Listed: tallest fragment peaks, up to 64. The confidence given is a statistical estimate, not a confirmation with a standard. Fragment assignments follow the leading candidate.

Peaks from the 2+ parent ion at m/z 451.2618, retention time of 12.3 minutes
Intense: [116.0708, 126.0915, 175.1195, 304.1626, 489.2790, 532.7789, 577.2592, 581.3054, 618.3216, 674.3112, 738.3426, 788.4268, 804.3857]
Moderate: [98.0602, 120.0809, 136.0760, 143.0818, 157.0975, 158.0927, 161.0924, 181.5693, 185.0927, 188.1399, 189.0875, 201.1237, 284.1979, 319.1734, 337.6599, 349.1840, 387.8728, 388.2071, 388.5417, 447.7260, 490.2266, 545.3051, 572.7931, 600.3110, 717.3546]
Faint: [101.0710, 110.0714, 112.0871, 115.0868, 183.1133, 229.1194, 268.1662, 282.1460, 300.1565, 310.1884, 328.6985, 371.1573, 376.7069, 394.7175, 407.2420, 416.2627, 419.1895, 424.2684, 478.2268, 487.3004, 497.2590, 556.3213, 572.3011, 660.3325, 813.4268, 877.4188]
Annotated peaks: 175.1195 = y1, 319.1734 = y3, 489.2790 = y4, 618.3216 = y5, 788.4268 = y6, 394.7175 = y6(2+), 284.1979 = b2, 158.0927 = y1-NH3, 600.3110 = y5-H2O, 112.0871 = Imm-R-NH3, 126.0915 = Imm-K(ac)-NH3
Suggested sequence: LK[Acetyl]EK[Acetyl]GSR
Confidence: good, 90%
Modifications: acetylation on K2 and acetylation on K4
Chemical formula: C38H68N12O13
Monoisotopic mass: 900.5029 Da
Matched intensity: 31%
Cleavages seen: 5 of 6
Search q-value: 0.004
Source protein: ISWI chromatin-remodeling complex ATPase ISW2 (ISW2, Q08773)
Residues: 502-508
Observed mass: 900.509 Da

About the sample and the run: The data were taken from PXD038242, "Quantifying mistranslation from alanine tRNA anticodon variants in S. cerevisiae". The sample is from Saccharomyces cerevisiae. Conditions of this sample: material: cells; medium: medium lacking leucine and uracil. Enzymatic digestion was performed using trypsin. Instrument: Orbitrap Eclipse (fragmentation by HCD).